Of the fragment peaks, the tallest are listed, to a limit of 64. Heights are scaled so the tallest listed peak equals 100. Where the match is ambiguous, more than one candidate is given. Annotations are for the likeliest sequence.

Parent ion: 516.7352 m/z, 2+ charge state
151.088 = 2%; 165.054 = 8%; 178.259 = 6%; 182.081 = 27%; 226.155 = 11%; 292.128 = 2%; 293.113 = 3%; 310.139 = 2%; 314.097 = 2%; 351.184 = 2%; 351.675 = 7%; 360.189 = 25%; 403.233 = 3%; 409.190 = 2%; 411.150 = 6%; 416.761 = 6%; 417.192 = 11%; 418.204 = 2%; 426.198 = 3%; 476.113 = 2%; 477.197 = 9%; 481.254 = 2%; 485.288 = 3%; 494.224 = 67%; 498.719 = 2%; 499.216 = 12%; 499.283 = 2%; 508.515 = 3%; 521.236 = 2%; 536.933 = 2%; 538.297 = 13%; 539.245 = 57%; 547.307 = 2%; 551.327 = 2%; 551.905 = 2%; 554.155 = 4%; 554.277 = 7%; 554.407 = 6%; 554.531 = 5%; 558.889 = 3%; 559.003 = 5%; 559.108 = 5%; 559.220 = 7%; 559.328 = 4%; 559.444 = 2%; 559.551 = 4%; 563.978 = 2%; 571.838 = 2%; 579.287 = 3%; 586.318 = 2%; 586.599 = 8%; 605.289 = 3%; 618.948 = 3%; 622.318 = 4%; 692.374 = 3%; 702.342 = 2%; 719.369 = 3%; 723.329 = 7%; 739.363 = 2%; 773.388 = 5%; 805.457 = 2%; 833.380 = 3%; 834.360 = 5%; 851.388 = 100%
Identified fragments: y1 = 182.081; y2 = 310.139; y4 = 494.224; y5 = 622.318; y6 = 719.369; y6++ = 360.189; b3 = 314.097; b4 = 411.150; b5 = 539.245; b7 = 723.329; b8 = 851.388; b8++ = 426.198; y2-H2O = 292.128; y2-NH3 = 293.113; y4-NH3 = 477.197; y5-NH3 = 605.289; y6-NH3 = 702.342; y6-H2O++ = 351.184; y6-NH3++ = 351.675; y7-NH3++ = 409.190; b5-H2O = 521.236; b8-H2O = 833.380; b8-NH3 = 834.360; b8-H2O++ = 417.192; int PK = 226.155; int PKPSQ = 538.297
Leading candidate: [Gln->pyro-Glu]-QSDPKPSQY
Certainty: almost certain, 99%
Modified residues: cyclisation to pyroglutamate on the N-terminus; Precursor error: -0.1 ppm; Source protein: Synaptotagmin-like protein 2 (SYTL2, Q9HCH5); Organism: Homo sapiens; Measured neutral mass: 1031.456 Da; Residues whose order the peaks leave open: Q1-D3, P6-S7

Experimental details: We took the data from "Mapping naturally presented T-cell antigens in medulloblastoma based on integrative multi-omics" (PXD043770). In terms of species, the sample is from Homo sapiens. Immunopeptidomics atlas of medulloblastoma: HLA class I and class II peptides were immunoprecipitated from tumors of patients and sequenced by LC-MS/MS to find tumor-associated antigens, compared against a benign immunopeptidome database and integrated with transcriptomic and epigenetic data. Each tumor gives HLA class I and, for some, class II eluates, often with repeated injections. Experimental condition: material: brain tumor tissue; clinical group: medulloblastoma; extract: HLA class I immunoprecipitation (W6/32). The peptides went into the measurement without being digested by a protease. Recorded with CID fragmentation (instrument: Orbitrap Fusion Lumos).